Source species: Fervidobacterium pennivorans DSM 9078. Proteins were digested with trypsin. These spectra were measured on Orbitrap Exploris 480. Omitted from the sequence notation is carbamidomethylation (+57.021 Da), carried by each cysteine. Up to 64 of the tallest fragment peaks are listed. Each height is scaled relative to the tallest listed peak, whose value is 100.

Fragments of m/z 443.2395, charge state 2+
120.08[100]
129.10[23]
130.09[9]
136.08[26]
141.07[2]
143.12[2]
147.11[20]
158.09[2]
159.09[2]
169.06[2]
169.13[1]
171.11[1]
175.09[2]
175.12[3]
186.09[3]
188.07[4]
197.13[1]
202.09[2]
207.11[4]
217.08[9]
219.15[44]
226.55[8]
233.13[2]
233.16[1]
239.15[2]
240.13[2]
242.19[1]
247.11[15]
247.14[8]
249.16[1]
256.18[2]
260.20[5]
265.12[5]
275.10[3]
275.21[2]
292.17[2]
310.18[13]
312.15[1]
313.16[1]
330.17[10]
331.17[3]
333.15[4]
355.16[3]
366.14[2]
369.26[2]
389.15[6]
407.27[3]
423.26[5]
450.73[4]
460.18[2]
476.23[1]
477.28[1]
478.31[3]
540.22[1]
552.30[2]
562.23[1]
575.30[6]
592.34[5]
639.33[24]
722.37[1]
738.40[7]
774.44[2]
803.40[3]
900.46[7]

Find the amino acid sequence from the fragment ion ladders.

The neutral mass is 884.464 Da for the 2+ precursor at m/z 443.2395.

The y-ion series, read from the C-terminus, with a start of 19.018 (water plus a proton):
y1 147.11: +128.09 = K
y2 310.18: +163.07 = Y
y3 423.26: +113.08 = L/I
y4 552.30: +129.04 = E
y5 639.33: +87.03 = S
y6 738.40: +99.07 = V
Going from the last y ion to the whole peptide (MH+): 147.07 = F

The peptide FVSELYK is the match, with a theoretical mass of 884.464 Da. The ladders do not distinguish L from I.

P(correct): 99%
Marked peaks:
120.08,immonium F
219.15,a2
136.08,immonium Y
639.33,y5
129.10,y1-H2O
147.11,y1
310.18,y2
330.17,int. SEL
217.08,int. SE
130.09,y1-NH3
247.14,b2
738.40,y6
423.26,y3
292.17,y2-H2O
552.30,y4
312.15,int. SEL-H2O